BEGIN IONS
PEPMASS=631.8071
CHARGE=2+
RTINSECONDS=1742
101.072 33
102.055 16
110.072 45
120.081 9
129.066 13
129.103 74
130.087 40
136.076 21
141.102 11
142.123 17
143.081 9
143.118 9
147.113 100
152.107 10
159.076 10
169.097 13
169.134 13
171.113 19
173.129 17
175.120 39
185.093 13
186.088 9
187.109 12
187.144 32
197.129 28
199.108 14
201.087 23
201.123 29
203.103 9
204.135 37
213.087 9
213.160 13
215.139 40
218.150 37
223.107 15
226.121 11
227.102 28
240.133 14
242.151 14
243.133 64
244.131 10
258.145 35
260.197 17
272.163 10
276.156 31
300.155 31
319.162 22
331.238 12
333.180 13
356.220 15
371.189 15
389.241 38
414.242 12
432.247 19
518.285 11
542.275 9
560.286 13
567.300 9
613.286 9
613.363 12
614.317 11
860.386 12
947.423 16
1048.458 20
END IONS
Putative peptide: LTTSANDHFEK (very high, 99%)
Modifications: none; Formula: C54H83N15O20; Mass error: +4.6 ppm; Matched intensity: 37%; Bond coverage: 6 of 10; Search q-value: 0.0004; Protein's organism: Caenorhabditis elegans; Precursor neutral mass: 1261.600 Da; Stretches of unproven order: L1-T2, A5-D7, H8-F9
Fragment assignments: 147.113 (y1), 276.156 (y2), 560.286 (y4), 860.386 (y7), 947.423 (y8), 215.139 (b2), 129.103 (y1-H2O), 130.087 (y1-NH3), 258.145 (y2-H2O), 542.275 (y4-H2O), 197.129 (b2-H2O), 187.144 (a2), 102.055 (imm(E)), 110.072 (imm(H)), 120.081 (imm(F))

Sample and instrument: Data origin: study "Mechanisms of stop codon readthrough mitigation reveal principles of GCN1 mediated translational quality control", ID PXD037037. Organisms in this study: Caenorhabditis elegans and Homo sapiens. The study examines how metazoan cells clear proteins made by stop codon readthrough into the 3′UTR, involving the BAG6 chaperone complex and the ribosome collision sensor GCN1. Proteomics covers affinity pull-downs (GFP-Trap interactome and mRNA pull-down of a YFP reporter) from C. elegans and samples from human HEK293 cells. Proteins were proteolysed with trypsin. Mass spectrometer Q Exactive HF, fragmentation HCD.